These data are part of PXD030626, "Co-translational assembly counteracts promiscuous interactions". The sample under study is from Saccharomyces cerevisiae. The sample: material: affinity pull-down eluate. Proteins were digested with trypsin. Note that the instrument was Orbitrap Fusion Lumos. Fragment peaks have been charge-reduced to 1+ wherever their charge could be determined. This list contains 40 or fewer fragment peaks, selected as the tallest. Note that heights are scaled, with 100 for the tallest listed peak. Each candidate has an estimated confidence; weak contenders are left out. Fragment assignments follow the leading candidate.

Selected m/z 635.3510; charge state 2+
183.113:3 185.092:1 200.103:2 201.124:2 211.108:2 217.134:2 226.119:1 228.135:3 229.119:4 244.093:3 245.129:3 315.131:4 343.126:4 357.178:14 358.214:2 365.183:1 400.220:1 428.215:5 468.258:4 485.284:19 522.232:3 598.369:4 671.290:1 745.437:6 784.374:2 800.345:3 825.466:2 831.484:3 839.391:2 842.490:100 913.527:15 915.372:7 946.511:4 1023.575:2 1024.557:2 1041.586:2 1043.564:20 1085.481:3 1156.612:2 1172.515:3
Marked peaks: y4 = 485.284, y5 = 598.369, y6 = 745.437, y7 = 842.490, y8 = 913.527, y9 = 1041.586, y10 = 1156.612, b2 = 229.119, b3 = 357.178, b4 = 428.215, y4-NH3 = 468.258, y7-NH3 = 825.466, y9-NH3 = 1024.557, b2-H2O = 211.108, a2 = 201.124, a4 = 400.220, internal-QA = 200.103, internal-PF-CO = 217.134, internal-DQ = 244.093, internal-PF = 245.129, internal-DQA = 315.131, internal-PFI = 358.214
Hits:
* LDQAPFIPNVR - secure, 99%
Calculated mass: 1268.6877 Da
Explained intensity: 75%
Protein match: Transcription elongation factor SPT6 (SPT6, P23615)
Organism: Saccharomyces cerevisiae
Measured neutral mass: 1268.687 Da
Residues whose order the peaks leave open: P8-R11